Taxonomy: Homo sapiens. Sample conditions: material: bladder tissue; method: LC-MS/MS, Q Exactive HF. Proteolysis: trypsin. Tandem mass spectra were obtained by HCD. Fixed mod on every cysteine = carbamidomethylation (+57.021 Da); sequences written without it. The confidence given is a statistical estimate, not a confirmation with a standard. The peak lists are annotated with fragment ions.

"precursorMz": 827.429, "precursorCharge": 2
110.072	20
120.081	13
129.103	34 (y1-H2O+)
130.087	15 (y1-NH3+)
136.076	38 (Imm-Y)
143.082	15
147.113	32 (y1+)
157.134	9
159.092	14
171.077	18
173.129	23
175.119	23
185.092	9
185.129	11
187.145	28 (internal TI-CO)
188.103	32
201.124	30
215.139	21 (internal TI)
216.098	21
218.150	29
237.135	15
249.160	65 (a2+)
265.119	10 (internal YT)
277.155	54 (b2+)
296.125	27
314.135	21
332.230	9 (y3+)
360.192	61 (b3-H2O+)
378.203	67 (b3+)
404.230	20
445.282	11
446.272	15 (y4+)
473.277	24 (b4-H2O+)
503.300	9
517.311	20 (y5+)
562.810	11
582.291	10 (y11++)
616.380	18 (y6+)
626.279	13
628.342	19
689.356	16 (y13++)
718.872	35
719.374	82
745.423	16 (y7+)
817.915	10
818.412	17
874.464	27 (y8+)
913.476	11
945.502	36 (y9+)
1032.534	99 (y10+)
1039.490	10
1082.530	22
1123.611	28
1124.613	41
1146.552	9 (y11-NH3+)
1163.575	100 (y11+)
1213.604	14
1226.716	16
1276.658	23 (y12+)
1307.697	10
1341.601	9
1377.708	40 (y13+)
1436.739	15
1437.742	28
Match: IYTIMSAEEVANGKK
ID confidence: 99%
Modifications: none | Monoisotopic mass: 1652.8444 Da | Intensity explained: 54% | Protein's organism: Homo sapiens